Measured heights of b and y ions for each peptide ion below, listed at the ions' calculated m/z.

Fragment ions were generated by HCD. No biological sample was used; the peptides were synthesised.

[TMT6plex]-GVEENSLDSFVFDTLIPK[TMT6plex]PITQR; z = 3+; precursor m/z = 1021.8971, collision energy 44
175.119|0.150 "y(1)", 287.192|0.180 "b(1)", 303.178|0.030 "y(2)", 386.260|1.000 "b(2)", 404.225|0.040 "y(3)", 515.303|0.390 "b(3)", 517.309|0.030 "y(4)", 534.840|0.100 "y(7)^2"
591.382|0.030 "y(8)^2", 614.362|0.210 "y(5)", 644.345|0.380 "b(4)", 758.388|0.390 "b(5)", 845.420|0.500 "b(6)", 958.504|0.120 "b(7)", 971.620|0.030 "y(6)", 1068.673|0.430 "y(7)"
1073.531|0.440 "b(8)", 1160.563|0.210 "b(9)", 1181.757|0.080 "y(8)", 1294.841|0.020 "y(9)", 1307.632|0.080 "b(10)", 1395.889|0.080 "y(10)", 1406.700|0.030 "b(11)", 1510.915|0.020 "y(11)"
1657.984|0.030 "y(12)"

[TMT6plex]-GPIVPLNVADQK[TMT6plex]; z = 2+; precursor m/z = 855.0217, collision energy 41
287.192|0.410 "b(1)", 376.276|0.250 "y(1)", 384.244|0.170 "b(2)", 497.328|1.000 "b(3)", 504.334|0.620 "y(2)", 596.397|0.700 "b(4)", 619.361|0.160 "y(3)", 690.398|0.190 "y(4)"
693.450|0.020 "b(5)", 789.467|0.080 "y(5)", 806.534|0.040 "b(6)", 903.510|0.100 "y(6)", 920.577|0.090 "b(7)", 1016.594|0.030 "y(7)", 1019.645|0.030 "b(8)", 1090.682|0.010 "b(9)"
1113.646|0.330 "y(8)", 1205.709|0.040 "b(10)", 1212.715|0.040 "y(9)", 1422.852|0.020 "y(11)"

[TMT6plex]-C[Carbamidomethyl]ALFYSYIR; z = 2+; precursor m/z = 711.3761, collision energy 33
175.119|1.000 "y(1)", 288.203|0.100 "y(2)", 390.201|0.480 "b(1)", 451.266|0.060 "y(3)", 461.238|0.340 "b(2)", 538.298|0.080 "y(4)", 574.322|0.450 "b(3)", 701.362|0.190 "y(5)"
721.390|0.570 "b(4)", 848.430|0.200 "y(6)", 884.454|0.240 "b(5)", 961.514|0.150 "y(7)", 971.486|0.380 "b(6)", 1032.551|0.260 "y(8)", 1134.549|0.200 "b(7)", 1247.633|0.100 "b(8)"

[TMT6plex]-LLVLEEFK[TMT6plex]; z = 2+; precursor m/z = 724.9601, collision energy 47
343.254|1.000 "b(1)", 376.276|0.220 "y(1)", 456.338|0.620 "b(2)", 523.344|0.140 "y(2)", 555.407|0.250 "b(3)", 652.387|0.060 "y(3)", 668.491|0.070 "b(4)", 781.429|0.050 "y(4)"
797.533|0.070 "b(5)", 894.513|0.050 "y(5)", 926.576|0.030 "b(6)", 993.582|0.020 "y(6)", 1106.666|0.010 "y(7)"

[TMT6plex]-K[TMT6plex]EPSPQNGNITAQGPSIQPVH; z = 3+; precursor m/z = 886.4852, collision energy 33
156.077|1.000 "y(1)", 255.145|0.100 "y(2)", 294.218|0.020 "b(1)^2", 352.198|0.920 "y(3)", 358.739|0.140 "b(2)^2", 407.265|0.020 "b(3)^2", 450.781|0.180 "b(4)^2", 480.257|0.070 "y(4)"
563.337|0.200 "b(6)^2", 587.428|0.110 "b(1)", 593.341|0.040 "y(5)", 620.359|0.220 "b(7)^2", 648.869|0.180 "b(8)^2", 680.373|0.020 "y(6)", 705.891|0.880 "b(9)^2", 716.471|0.210 "b(2)"
762.433|0.580 "b(10)^2", 777.425|0.100 "y(7)", 812.957|0.410 "b(11)^2", 834.447|0.220 "y(8)", 848.475|0.310 "b(12)^2", 879.450|0.020 "y(17)^2", 900.555|0.190 "b(4)", 912.504|0.430 "b(13)^2"
941.015|0.290 "b(14)^2", 962.505|0.030 "y(9)", 1033.058|0.100 "b(16)^2", 1033.542|0.170 "y(10)", 1089.600|0.080 "b(17)^2", 1125.667|0.060 "b(6)", 1134.590|0.130 "y(11)", 1153.629|0.170 "b(18)^2"
1239.710|0.040 "b(7)", 1247.674|0.020 "y(12)", 1251.689|0.040 "b(20)^2", 1296.731|0.020 "b(8)", 1410.774|0.030 "b(9)", 1418.739|0.020 "y(14)", 1523.858|0.030 "b(10)", 1624.906|0.010 "b(11)"
1695.943|0.010 "b(12)"

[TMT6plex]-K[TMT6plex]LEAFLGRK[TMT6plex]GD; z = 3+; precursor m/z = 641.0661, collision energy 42
134.045|0.030 "y(1)", 294.218|0.290 "b(1)^2", 350.760|0.110 "b(2)^2", 381.227|0.040 "y(5)^2", 415.281|1.000 "b(3)^2", 450.800|0.530 "b(4)^2", 524.334|0.370 "b(5)^2", 546.822|0.380 "y(8)^2"
548.324|0.300 "y(3)", 580.876|0.130 "b(6)^2", 587.428|0.500 "b(1)", 609.387|0.070 "b(7)^2", 611.343|0.040 "y(9)^2", 667.885|0.050 "y(10)^2", 700.512|0.100 "b(2)", 704.425|0.050 "y(4)"
761.447|0.100 "y(5)", 829.555|0.300 "b(3)", 874.531|0.430 "y(6)", 900.592|0.140 "b(4)", 1047.660|0.150 "b(5)", 1092.636|0.110 "y(8)", 1160.744|0.040 "b(6)", 1217.766|0.060 "b(7)"
1221.679|0.070 "y(9)", 1334.763|0.080 "y(10)"

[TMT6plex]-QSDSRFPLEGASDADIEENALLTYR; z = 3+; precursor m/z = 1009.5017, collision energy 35
120.081|0.070 "F immonium", 175.119|0.270 "y(1)", 338.182|0.080 "y(2)", 358.229|0.180 "b(1)", 402.214|0.240 "b(5)^2", 439.230|0.120 "y(3)", 445.261|0.040 "b(2)", 475.748|0.080 "b(6)^2"
524.275|0.040 "b(7)^2", 552.314|0.090 "y(4)", 560.288|0.890 "b(3)", 580.817|0.050 "b(8)^2", 645.338|0.330 "b(9)^2", 665.398|0.090 "y(5)", 673.849|0.070 "b(10)^2", 709.367|0.140 "b(11)^2"
736.435|0.090 "y(6)", 752.883|0.070 "b(12)^2", 810.397|0.800 "b(13)^2", 845.915|0.150 "b(14)^2", 850.478|0.220 "y(7)", 903.429|1.000 "b(15)^2", 950.489|0.050 "b(6)", 959.971|0.180 "b(16)^2"
979.521|0.280 "y(8)", 1024.492|0.150 "b(17)^2", 1089.013|0.160 "b(18)^2", 1108.563|0.290 "y(9)", 1146.035|0.120 "b(19)^2", 1181.553|0.180 "b(20)^2", 1190.593|0.040 "y(21)^2", 1221.647|0.610 "y(10)"
1234.109|0.690 "y(22)^2", 1238.095|0.070 "b(21)^2", 1291.622|0.050 "y(23)^2", 1294.638|0.050 "b(22)^2", 1335.138|0.080 "y(24)^2", 1336.674|0.190 "y(11)", 1407.711|0.430 "y(12)", 1426.693|0.090 "b(24)^2"
1609.770|0.060 "y(14)", 1737.829|0.090 "y(16)"

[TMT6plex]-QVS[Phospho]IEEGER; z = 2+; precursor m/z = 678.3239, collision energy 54
175.119|1.000 "y(1)", 304.162|0.050 "y(2)", 358.229|0.910 "b(1)", 361.183|0.370 "y(3)", 457.297|0.250 "b(2)", 490.226|0.160 "y(4)", 619.268|0.030 "y(5)", 732.352|0.020 "y(6)"

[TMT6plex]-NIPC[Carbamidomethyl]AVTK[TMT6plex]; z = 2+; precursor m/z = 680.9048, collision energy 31
344.213|0.310 "b(1)", 376.276|0.090 "y(1)", 452.760|0.030 "y(6)^2", 457.297|0.640 "b(2)", 477.323|0.160 "y(2)", 509.302|0.020 "y(7)^2", 554.350|0.020 "b(3)", 576.392|0.070 "y(3)"
647.429|0.020 "y(4)", 785.418|0.060 "b(5)", 807.460|0.030 "y(5)", 884.486|0.050 "b(6)", 904.512|1.000 "y(6)", 1017.596|0.100 "y(7)"

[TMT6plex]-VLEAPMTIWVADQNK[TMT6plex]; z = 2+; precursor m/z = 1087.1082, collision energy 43
329.239|0.890 "b(1)", 376.276|0.230 "y(1)", 442.323|0.500 "b(2)", 490.319|0.170 "y(2)", 571.365|1.000 "b(3)", 618.377|0.250 "y(3)", 642.402|0.460 "b(4)", 733.404|0.100 "y(4)"
739.455|0.040 "b(5)", 804.441|0.140 "y(5)", 870.496|0.080 "b(6)", 903.510|0.070 "y(6)", 971.543|0.080 "b(7)", 1084.627|0.030 "b(8)", 1089.589|0.050 "y(7)", 1202.673|0.010 "y(8)"

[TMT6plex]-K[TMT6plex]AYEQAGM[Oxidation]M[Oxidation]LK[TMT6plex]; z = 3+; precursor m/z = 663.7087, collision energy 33
294.218|0.090 "b(1)^2", 318.701|0.060 "y(3)^2", 329.736|0.130 "b(2)^2", 376.276|0.580 "y(1)", 392.219|0.110 "y(4)^2", 411.268|0.260 "b(3)^2", 420.730|0.060 "y(5)^2", 456.248|0.060 "y(6)^2"
475.789|0.680 "b(4)^2", 489.360|0.340 "y(2)", 520.278|0.030 "y(7)^2", 539.818|1.000 "b(5)^2", 575.337|0.880 "b(6)^2", 587.428|0.050 "b(1)", 603.848|0.480 "b(7)^2", 636.395|0.390 "y(3)"
677.365|0.200 "b(8)^2", 750.883|0.050 "b(9)^2", 807.425|0.020 "b(10)^2", 821.529|0.020 "b(3)", 840.452|0.070 "y(5)", 911.489|0.030 "y(6)", 950.571|0.060 "b(4)", 1039.548|0.010 "y(7)"
1078.630|0.060 "b(5)", 1149.667|0.040 "b(6)"